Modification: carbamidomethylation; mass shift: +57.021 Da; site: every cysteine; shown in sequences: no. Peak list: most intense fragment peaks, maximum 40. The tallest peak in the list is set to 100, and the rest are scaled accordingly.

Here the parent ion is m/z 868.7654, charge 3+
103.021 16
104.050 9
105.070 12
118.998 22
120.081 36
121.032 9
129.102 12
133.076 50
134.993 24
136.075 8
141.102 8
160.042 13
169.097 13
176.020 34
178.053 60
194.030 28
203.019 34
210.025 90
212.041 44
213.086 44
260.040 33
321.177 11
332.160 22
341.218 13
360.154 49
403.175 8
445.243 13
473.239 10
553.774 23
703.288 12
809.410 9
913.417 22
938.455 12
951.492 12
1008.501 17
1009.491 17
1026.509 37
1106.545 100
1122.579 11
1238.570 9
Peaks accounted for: imm(F) = 120.081 | y1-H2O = 129.102 | y3 = 321.177 | int. PDF = 360.154 | int. LPDF = 473.239 | y11++ = 553.774 | b8 = 703.288 | y8 = 809.410 | b10 = 913.417 | y9 = 938.455 | y18++ = 951.492 | b11-H2O = 1008.501 | y10 = 1009.491 | b11 = 1026.509 | y11 = 1106.545 | y22-H2O++ = 1122.579 | b13 = 1238.570
Interpretation: SPASESGSPLLPDFLPAENGGFLSSK
P(correct): 0.90
Mods: none
Theoretical neutral mass: 2603.2755 Da
Mass error: -0.4 ppm
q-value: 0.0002
From protein: Bridge-like lipid transfer protein family member 3B (Bltp3b, A2RSJ4)
Residues: 883-908
Precursor neutral mass: 2603.274 Da

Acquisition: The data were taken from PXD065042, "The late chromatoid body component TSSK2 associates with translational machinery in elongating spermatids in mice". The sample was sourced from Mus musculus. The sample: strain: C57BL/6; material: testis lysate; treatment: anti-TSSK2 immunoprecipitation; extract: co-immunoprecipitation on Protein G beads. The protease here was trypsin. How were the spectra acquired? On Q Exactive HF, using HCD.